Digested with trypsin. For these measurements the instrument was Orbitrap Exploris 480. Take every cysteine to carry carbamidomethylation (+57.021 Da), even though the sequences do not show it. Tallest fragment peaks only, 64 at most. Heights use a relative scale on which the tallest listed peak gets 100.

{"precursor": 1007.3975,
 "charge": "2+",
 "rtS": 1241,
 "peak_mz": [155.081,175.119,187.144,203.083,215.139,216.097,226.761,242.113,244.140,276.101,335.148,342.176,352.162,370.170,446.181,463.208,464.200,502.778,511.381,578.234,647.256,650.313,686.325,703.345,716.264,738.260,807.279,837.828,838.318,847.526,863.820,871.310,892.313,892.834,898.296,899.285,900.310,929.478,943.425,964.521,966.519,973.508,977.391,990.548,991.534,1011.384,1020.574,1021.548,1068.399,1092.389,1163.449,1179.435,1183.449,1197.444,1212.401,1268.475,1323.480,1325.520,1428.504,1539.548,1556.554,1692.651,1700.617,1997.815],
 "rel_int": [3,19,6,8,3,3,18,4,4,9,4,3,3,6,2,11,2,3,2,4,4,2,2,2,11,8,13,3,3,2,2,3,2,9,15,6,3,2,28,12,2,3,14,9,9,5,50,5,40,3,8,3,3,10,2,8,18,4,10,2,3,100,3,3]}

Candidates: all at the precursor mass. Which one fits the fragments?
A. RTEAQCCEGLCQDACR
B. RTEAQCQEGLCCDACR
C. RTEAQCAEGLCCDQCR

It's C: RTEAQCAEGLCCDQCR.

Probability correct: 99%
Explained peaks:
175.12	y1
335.15	y2
370.17	b3-NH3
446.18	y3-NH3
463.21	y3
578.23	y4
738.26	y5
898.30	y6
1011.38	y7
1068.40	y8
1179.44	y9-H2O
1197.44	y9
1268.48	y10
1428.50	y11
1539.55	y12-NH3
1556.55	y12